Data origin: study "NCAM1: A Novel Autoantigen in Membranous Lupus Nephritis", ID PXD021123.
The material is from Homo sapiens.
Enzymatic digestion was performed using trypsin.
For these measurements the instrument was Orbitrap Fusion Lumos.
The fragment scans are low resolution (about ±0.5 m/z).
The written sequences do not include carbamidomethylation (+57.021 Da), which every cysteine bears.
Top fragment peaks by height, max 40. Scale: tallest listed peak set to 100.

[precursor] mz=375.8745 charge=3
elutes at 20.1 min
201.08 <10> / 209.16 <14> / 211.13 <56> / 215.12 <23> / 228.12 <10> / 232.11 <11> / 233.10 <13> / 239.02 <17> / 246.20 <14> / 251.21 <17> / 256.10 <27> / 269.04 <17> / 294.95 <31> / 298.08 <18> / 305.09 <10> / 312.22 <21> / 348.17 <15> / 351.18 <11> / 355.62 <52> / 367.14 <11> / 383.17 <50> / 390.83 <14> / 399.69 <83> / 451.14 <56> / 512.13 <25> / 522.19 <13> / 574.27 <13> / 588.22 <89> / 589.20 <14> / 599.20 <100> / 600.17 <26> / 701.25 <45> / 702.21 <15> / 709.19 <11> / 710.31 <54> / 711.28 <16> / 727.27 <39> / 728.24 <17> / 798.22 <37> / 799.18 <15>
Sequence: TLLPLHCGSK
Match probability: 99%
Molecular formula: C49H84N14O14S | Calculated mass: 1124.6012 Da | Explained intensity: 38% | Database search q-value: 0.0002 | Protein: Secretory phospholipase A2 receptor (PLA2R1, Q13018) | Species: Homo sapiens | Order taken from the database: T1-L2, C7-K10
Annotated peaks:
201.08 <10> "?" / 209.16 <14> "?" / 211.13 <56> "?" / 215.12 <23> "b2" / 228.12 <10> "?" / 232.11 <11> "?" / 233.10 <13> "?" / 239.02 <17> "?" / 246.20 <14> "?" / 251.21 <17> "?" / 256.10 <27> "?" / 269.04 <17> "?" / 294.95 <31> "y5^2" / 298.08 <18> "?" / 305.09 <10> "?" / 312.22 <21> "?" / 348.17 <15> "?" / 351.18 <11> "y6^2" / 355.62 <52> "?" / 367.14 <11> "?" / 383.17 <50> "?" / 390.83 <14> "y7-H2O^2" / 399.69 <83> "y7^2" / 451.14 <56> "y4" / 512.13 <25> "?" / 522.19 <13> "?" / 574.27 <13> "?" / 588.22 <89> "y5" / 589.20 <14> "y5 13C" / 599.20 <100> "?" / 600.17 <26> "?" / 701.25 <45> "y6" / 702.21 <15> "y6 13C" / 709.19 <11> "?" / 710.31 <54> "?" / 711.28 <16> "?" / 727.27 <39> "?" / 728.24 <17> "?" / 798.22 <37> "y7" / 799.18 <15> "y7 13C"